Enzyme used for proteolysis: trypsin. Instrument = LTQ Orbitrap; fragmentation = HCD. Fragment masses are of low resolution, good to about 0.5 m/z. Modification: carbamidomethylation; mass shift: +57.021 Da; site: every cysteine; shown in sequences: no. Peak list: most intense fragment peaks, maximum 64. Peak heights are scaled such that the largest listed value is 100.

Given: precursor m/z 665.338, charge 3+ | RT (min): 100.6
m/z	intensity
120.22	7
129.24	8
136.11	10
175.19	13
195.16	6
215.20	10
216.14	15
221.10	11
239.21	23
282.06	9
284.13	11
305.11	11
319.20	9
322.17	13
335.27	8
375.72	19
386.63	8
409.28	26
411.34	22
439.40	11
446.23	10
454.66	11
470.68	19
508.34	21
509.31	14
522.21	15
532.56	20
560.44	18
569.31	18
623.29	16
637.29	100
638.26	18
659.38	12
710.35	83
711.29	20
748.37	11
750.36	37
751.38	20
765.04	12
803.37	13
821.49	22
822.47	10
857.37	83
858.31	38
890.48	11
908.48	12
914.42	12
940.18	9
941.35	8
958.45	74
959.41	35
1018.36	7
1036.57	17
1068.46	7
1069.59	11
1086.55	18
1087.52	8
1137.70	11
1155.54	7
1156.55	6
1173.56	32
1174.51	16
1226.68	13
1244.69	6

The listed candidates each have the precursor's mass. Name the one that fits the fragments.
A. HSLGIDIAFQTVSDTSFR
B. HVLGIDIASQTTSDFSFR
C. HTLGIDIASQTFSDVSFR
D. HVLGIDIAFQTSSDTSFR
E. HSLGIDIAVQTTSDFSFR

C, sequence HTLGIDIASQTFSDVSFR. Matched b and y fragment ions: 5 for A, 6 for B, 25 for C, 6 for D and 5 for E.

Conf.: 0.99
Explained peaks: y1 175.19 | y2 322.17 | y4 508.34 | y5 623.29 | y6 710.35 | y7 857.37 | y8 958.45 | y9 1086.55 | y10 1173.56 | y11 1244.69 | b2 239.21 | b5 522.21 | b6 637.29 | b6++ 319.20 | b7 750.36 | b7++ 375.72 | b8 821.49 | b8++ 411.34 | b9 908.48 | b9++ 454.66 | b10 1036.57 | b11 1137.70 | b11++ 569.31 | y9-H2O 1068.46 | y10-H2O 1155.54 | b2-H2O 221.10 | b8-H2O 803.37 | b9-H2O 890.48 | b11-H2O++ 560.44 | y3 or b4 409.28 | p-H2O+++ 659.38 | b6 M+1 638.26 | y6 M+1 711.29 | b7 M+1 751.38 | b8 M+1 822.47 | y7 M+1 858.31 | y8 M+1 959.41 | y9 M+1 1087.52 | y10 M+1 1174.51